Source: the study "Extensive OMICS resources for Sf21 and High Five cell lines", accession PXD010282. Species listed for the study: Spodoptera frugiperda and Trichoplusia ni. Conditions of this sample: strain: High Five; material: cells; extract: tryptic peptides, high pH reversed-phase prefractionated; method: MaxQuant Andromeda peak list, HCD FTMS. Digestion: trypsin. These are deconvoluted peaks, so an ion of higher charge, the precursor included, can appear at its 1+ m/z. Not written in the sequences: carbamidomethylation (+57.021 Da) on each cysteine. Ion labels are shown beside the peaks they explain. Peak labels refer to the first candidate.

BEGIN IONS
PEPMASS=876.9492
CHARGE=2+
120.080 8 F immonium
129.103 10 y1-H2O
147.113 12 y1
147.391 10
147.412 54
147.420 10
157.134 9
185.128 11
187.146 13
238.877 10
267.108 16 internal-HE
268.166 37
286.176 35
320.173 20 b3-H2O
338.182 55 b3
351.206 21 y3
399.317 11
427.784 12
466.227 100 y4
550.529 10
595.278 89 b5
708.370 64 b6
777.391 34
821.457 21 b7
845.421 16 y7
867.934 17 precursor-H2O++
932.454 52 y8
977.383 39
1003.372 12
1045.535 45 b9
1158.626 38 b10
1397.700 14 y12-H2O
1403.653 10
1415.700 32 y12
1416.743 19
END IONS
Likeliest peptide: SLHEQIISHIEN(deam)GFK, 95%
Calculated monoisotopic mass: 1751.8842 Da
Error: -0.2 ppm
Cleavages seen: 10 of 14
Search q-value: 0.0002
From protein: Kinetochore protein SPC25 (LOC113491983, A0A7E5V9R8)
Location: 31-45
Precursor neutral mass: 1751.884 Da
Residues whose order the peaks leave open: S1-H3, E4-Q5, G13-F14